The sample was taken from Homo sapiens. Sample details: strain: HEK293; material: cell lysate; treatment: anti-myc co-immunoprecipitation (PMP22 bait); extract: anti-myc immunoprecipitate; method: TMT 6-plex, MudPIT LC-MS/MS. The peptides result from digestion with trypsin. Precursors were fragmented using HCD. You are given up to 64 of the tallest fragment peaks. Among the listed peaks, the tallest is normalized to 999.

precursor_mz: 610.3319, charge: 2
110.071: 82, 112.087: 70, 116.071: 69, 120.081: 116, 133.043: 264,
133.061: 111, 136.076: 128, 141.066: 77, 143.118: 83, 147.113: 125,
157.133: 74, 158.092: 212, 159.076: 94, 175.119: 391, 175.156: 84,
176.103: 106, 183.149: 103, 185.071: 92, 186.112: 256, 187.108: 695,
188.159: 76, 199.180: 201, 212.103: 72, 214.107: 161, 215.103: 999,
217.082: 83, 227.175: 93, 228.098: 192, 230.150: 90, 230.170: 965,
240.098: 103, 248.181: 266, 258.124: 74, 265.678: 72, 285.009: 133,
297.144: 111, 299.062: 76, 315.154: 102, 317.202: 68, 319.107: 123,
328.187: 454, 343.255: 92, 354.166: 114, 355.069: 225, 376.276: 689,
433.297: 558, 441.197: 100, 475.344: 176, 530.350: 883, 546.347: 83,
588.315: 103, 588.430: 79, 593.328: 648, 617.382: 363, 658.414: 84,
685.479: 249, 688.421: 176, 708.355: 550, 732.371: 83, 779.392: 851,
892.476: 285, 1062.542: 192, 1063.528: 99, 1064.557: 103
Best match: DVIIADC(cam)GK(tmt)
ID confidence: 0.99
Mods: carbamidomethylation on C7 and a TMT 6/10/11-plex tag on K9; Theoretical neutral mass: 1218.6481 Da; Mass error: +0.9 ppm; Backbone bonds with an ion: 7 of 8; From protein: Peptidyl-prolyl cis-trans isomerase B (PPIB, P23284); Residues: 196-204; Species: Homo sapiens; Measured neutral mass: 1218.649 Da; Order not shown by the fragments: D1-V2
Explained peaks: b2 (215.103) | intact tag (230.170) | y5 (779.392) | a2 (187.108) | y1 (376.276) | y3 (593.328) | y2 (433.297) | y4 (708.355) | b3 (328.187) | y6 (892.476) | Imm-C(cam) (133.043)